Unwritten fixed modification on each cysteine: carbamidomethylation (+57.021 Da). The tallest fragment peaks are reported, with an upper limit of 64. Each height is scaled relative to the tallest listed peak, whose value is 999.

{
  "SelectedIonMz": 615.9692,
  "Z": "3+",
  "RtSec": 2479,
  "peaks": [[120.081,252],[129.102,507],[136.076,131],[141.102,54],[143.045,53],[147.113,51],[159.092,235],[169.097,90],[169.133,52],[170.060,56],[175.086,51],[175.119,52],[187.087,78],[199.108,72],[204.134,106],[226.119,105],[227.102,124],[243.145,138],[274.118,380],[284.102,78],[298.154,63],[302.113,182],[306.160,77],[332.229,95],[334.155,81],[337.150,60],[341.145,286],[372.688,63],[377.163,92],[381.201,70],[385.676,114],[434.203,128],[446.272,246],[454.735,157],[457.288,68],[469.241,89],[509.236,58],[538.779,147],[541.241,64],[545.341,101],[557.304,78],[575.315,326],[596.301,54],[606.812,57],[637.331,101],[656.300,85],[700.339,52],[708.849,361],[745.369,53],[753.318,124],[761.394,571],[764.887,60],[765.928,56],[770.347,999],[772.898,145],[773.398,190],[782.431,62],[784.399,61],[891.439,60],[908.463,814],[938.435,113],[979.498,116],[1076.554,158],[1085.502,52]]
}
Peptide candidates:
#1 DWKPENPAFWENKGK - 99%
Modifications: none | Formula: C86H120N22O24 | Bond coverage: 12 of 14 | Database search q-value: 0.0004 | Source protein: Nitrate/nitrite transporter NarU (narU, P37758) | Neutral mass: 1844.886 Da
Fragment matches: 120.081: immonium F, 129.102: y1-H2O, 141.102: int. PA-CO, 147.113: y1, 159.092: immonium W, 169.097: int. PA, 199.108: int. PE-CO, 204.134: y2, 227.102: int. PE, 243.145: int. NK, 274.118: a2, 284.102: b2-H2O, 302.113: b2, 306.160: int. FW-CO, 332.229: y3, 334.155: int. FW, 341.145: int. PEN, 372.688: y6-NH3^2, 377.163: b6-NH3^2, 381.201: y6^2, 385.676: b6^2, 434.203: b7^2, 446.272: y4, 454.735: y7^2, 469.241: int. KPEN, 509.236: int. PENPA, 538.779: y9^2, 557.304: y5-H2O, 575.315: y5, 656.300: b5, 700.339: y12-NH3^2, 708.849: y12^2, 753.318: b6-NH3, 761.394: y6, 770.347: b6, 772.898: y13^2, 773.398: y13^2 iso1, 891.439: y7-NH3, 908.463: y7, 938.435: b8, 979.498: y8, 1076.554: y9, 1085.502: b9

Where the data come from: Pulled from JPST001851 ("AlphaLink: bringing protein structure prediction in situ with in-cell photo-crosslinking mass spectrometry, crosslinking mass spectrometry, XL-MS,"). Sampled organism(s): Escherichia coli. The sample: run type: fraction series; strain: K12; material: cells; treatment: photo-leucine labelling and in-cell UV crosslinking; dose: 0.75 mM photo-leucine; time: 22 h growth; medium: M9 minimal medium with 0.2% glucose; extract: membrane fraction, crosslinked peptides enriched by SCX and SEC; fraction: SCX20_SEC10. Proteins were cut into peptides with trypsin. MS/MS acquired on Orbitrap Fusion Lumos.